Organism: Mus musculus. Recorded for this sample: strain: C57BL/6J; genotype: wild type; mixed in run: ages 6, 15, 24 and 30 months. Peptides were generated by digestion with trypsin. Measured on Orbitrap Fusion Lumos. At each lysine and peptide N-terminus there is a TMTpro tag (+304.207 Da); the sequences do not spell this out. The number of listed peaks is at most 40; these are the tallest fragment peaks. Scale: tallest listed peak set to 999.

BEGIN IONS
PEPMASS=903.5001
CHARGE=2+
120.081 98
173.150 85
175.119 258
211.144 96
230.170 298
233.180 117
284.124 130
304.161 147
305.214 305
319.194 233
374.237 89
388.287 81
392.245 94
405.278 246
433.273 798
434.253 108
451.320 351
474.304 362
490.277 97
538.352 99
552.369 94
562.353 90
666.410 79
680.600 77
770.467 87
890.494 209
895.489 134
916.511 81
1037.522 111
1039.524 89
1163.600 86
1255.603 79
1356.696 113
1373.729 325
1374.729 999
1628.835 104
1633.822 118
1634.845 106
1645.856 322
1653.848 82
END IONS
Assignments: 175.119: y1 | 305.214: intact tag | 405.278: a1 | 433.273: b1 | 474.304: y4 | 890.494: y8 | 916.511: b6 | 1163.600: y11 | 1356.696: y13-NH3 | 1373.729: y13
Top hit: QPLSADTLSDVLSR, probability 90%
Chemical formula: C71[13C]7H133N19[15N]2O27
Explained intensity: 37%
Bond coverage: 5 of 13
Species: Mus musculus
Order taken from the database: P2-L3, S4-D6, T7-D10, V11-S13